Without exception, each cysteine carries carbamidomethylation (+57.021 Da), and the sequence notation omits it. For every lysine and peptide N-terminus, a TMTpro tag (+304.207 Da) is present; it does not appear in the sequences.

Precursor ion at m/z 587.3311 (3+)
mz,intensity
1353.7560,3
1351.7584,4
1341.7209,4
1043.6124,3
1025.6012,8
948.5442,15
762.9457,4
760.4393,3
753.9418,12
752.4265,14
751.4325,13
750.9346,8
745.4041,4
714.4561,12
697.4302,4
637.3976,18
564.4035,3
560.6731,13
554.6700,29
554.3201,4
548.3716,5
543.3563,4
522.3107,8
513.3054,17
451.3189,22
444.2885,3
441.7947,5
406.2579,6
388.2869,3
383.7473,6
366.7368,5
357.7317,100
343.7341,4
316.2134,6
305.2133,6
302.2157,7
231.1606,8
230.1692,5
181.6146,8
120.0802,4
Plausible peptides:
* RVAT[+79.9663]PVDWK 0.99
Modifications: phosphorylation on T4
Monoisotopic mass: 1758.9679 Da
Explained intensity: 65%
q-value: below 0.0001
Taxon: Homo sapiens
Peaks accounted for:
357.7317,b4-H3PO4 2+
554.6700,prec-H3PO4 3+
451.3189,y1
637.3976,y2
513.3054,b7-H3PO4 2+
948.5442,y5
752.4265,y3
714.4561,b4-H3PO4
1025.6012,b7-H3PO4
231.1606,b1 2+
316.2134,b3 2+
305.2133,tag ion
406.2579,b5-H3PO4 2+
543.3563,b2-NH3

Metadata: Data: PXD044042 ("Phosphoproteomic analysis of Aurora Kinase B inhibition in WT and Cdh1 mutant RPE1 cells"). Source organism: Homo sapiens. Sample conditions: strain: RPE1; material: cells; tmt mix: wild type and Cdh1 mutant, barasertib and untreated. The digestion used trypsin. Instrument and fragmentation method: Orbitrap Eclipse, HCD.